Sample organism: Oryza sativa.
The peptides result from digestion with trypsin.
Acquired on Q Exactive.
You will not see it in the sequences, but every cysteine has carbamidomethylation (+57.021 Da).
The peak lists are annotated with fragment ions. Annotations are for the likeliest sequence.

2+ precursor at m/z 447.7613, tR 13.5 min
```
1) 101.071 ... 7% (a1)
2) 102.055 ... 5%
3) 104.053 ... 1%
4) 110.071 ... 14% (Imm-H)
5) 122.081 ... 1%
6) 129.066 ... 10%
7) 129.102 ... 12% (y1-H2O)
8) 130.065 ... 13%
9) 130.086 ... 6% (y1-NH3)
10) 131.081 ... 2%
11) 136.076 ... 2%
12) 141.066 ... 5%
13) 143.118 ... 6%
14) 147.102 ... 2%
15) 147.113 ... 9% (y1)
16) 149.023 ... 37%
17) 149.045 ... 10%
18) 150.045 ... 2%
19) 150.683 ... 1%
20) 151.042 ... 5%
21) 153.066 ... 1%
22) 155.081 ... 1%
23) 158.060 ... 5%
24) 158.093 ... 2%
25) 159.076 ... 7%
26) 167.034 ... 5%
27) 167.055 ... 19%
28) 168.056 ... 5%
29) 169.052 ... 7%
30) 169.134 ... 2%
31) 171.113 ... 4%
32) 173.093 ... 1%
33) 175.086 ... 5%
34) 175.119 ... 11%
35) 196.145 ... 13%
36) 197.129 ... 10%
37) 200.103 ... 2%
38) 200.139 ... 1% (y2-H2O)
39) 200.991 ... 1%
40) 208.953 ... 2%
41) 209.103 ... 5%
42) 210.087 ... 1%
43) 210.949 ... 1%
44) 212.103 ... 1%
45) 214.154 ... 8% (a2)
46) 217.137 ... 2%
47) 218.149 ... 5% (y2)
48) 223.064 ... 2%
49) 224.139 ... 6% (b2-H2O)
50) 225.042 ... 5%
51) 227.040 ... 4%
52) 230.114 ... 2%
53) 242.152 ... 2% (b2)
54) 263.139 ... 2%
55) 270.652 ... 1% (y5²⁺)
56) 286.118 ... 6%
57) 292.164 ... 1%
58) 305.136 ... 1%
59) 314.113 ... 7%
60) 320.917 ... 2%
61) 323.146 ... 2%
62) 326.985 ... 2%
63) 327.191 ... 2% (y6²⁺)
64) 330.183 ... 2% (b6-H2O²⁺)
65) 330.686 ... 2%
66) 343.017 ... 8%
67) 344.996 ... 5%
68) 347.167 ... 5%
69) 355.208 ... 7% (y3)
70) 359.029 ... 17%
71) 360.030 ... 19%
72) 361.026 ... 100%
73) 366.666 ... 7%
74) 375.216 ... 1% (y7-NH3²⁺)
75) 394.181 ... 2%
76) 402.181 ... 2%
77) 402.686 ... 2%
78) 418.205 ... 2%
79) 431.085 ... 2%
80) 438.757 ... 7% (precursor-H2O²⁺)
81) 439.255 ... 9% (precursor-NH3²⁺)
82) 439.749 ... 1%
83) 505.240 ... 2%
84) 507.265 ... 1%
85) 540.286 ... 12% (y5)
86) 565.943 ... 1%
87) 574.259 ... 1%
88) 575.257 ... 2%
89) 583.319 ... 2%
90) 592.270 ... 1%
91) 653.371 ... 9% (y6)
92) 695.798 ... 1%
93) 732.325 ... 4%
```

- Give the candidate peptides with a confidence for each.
  * QLLGQHAK | 0.90